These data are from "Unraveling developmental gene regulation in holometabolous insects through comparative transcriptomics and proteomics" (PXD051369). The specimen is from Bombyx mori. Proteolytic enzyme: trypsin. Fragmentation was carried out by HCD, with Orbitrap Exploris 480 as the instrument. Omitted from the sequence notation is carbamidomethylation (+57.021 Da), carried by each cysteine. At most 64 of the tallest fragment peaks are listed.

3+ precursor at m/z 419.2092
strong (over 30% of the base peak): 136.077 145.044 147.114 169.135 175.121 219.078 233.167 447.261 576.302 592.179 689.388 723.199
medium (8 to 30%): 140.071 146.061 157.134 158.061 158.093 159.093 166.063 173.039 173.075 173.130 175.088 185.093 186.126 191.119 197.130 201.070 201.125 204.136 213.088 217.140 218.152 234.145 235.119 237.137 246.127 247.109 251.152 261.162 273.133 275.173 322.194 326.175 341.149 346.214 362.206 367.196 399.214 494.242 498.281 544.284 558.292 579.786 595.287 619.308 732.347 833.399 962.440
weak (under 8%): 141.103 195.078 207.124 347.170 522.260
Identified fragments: {"347.170": "y3 +GRD", "494.242": "y4 +F", "595.287": "y5 +T", "732.347": "y6 +H", "833.399": "y7 +T", "962.440": "y8 +E", "579.786": "y10++ +PV"}
Call: PPVETHTFGRD
Certainty: 90%
Monoisotopic mass: 1254.5993 Da; Share of listed intensity explained: 8%; Protein: DUF1907 domain-containing protein (101745847, A0A8R2QUA0); Residues: 343-353; Organism: Bombyx mori; Specificity: one end was not made by the enzyme; Order not fixed by the main ion series: P2-V3, G9-D11